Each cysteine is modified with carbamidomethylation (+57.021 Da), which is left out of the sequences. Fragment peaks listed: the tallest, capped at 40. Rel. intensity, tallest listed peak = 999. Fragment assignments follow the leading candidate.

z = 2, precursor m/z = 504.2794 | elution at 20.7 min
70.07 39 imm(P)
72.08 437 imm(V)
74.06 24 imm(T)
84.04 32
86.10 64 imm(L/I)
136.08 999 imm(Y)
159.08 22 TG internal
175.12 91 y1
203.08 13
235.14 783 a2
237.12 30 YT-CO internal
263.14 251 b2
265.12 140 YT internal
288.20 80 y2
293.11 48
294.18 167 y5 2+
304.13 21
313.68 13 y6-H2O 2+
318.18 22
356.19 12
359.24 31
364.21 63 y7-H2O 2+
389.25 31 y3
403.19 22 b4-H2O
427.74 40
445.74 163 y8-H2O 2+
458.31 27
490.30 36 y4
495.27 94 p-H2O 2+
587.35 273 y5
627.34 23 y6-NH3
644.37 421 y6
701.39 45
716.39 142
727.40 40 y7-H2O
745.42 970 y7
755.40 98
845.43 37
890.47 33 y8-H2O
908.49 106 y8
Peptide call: VYTGPTTLR 99%
Modifications: none
Matched intensity: 91%
Bonds covered: 8 of 8
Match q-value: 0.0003

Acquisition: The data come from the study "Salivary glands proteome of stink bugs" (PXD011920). Recorded for this sample: material: salivary glands (mature females); extract: soluble protein, trypsin digest. The enzyme used for digestion was trypsin. Spectrometer: Q Exactive Plus.